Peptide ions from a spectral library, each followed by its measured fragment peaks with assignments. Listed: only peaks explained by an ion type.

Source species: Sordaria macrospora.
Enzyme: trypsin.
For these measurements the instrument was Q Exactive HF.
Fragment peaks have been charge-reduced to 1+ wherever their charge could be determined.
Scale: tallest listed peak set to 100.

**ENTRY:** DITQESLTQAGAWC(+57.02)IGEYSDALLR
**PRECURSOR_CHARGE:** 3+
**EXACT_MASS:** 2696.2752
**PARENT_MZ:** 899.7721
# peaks
201.123:31 = a2
229.119:10 = b2
330.169:5 = b3
472.325:14 = y4
587.265:3 = b5
656.360:6 = y6-H2O
674.391:15 = y6
769.370:8 = b7-H2O
787.374:10 = b7
837.445:28 = y7
888.427:6 = b8
966.484:19 = y8
1023.510:100 = y9
1069.508:7 = b10-H2O
1136.595:38 = y10
1296.632:27 = y11
1482.690:11 = y12
1610.757:7 = y14
Posterior probability: 90%

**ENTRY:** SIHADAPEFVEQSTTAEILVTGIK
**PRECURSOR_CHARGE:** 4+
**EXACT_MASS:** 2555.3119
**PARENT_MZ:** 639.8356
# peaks
199.180:9 = IL-CO internal
201.087:7 = AE internal
201.124:16 = b2
215.139:8 = EI-CO internal
227.103:10 = PE internal
227.176:6 = IL internal
229.118:18 = VE internal
240.098:14 = EQ-H2O internal
243.134:12 = EI internal
258.108:13 = EQ internal
317.218:18 = y3
322.188:11 = IHA internal
338.180:15 = b3
409.219:6 = b4
418.266:46 = y4
517.335:66 = y5
524.247:25 = b5
534.259:8 = b10^2
577.273:10 = b6-H2O
595.284:79 = b6
630.420:76 = y6
671.877:7 = y13-H2O^2
692.337:26 = b7
743.505:52 = y7
793.380:9 = a8
821.378:97 = b8
872.550:46 = y8
940.452:10 = a9
943.586:35 = y9
950.431:9 = b9-H2O
968.448:100 = b9
1044.634:28 = y10
1067.519:39 = b10
1145.670:9 = y11
1196.545:8 = b11
1232.694:13 = y12
1411.656:7 = b13
Posterior probability: 99%

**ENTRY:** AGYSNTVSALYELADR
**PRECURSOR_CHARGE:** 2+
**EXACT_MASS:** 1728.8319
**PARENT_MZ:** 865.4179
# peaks
136.076:81 = Y immonium
173.129:17 = TV-CO internal
175.119:34 = y1
201.124:29 = TV internal
216.099:10 = NT internal
300.157:10 = LAD internal
474.267:8 = y4
766.369:33 = y6
879.457:12 = y7
950.494:36 = y8
1037.531:100 = y9
1136.604:56 = y10
1237.635:30 = y11
1351.691:13 = y12
Posterior probability: 90%

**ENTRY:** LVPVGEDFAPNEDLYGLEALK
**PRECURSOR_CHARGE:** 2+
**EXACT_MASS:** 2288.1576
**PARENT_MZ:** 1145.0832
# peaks
169.134:13 = VP-CO internal
185.165:4 = a2
197.129:8 = VP internal
213.160:3 = b2
254.150:5 = PVG internal
260.197:2 = y2
302.099:2 = GED internal
310.213:3 = b3
331.235:4 = y3
334.140:1 = DFA internal
383.193:16 = PVGE internal
456.173:3 = PNED internal
460.277:5 = y4
498.220:21 = PVGED internal
569.258:3 = PNEDL internal
573.367:1 = y5
630.383:11 = y6
645.289:8 = PVGEDF internal
732.325:2 = PNEDLY internal
793.448:8 = y7
906.533:7 = y8
928.477:3 = b9
1021.557:5 = y9
1150.605:2 = y10
1264.636:3 = y11
1343.685:2 = y12-H2O
1344.666:2 = y12-NH3
1361.694:100 = y12
1432.730:29 = y13
1579.802:7 = y14
1694.825:14 = y15
1823.873:2 = y16
1880.898:10 = y17
1979.969:3 = y18
2059.001:5 = y19-H2O
2077.014:51 = y19
Posterior probability: 99%

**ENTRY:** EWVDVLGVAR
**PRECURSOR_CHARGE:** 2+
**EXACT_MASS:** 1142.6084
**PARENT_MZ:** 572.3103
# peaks
84.045:8 = E-H2O immonium
86.097:71 = L/I immonium
102.055:6 = a1
159.092:10 = W immonium
171.113:28 = LG internal
175.119:20 = y1
185.166:14 = VL-CO internal
187.108:8 = VD-CO internal
213.159:7 = VL internal
215.102:12 = VD internal
246.157:10 = y2
288.134:39 = a2
298.118:47 = b2-H2O
316.129:22 = b2
402.246:62 = y4
512.213:25 = b4-H2O
515.330:66 = y5
614.398:43 = y6
729.427:100 = y7
828.494:83 = y8
Posterior probability: 99%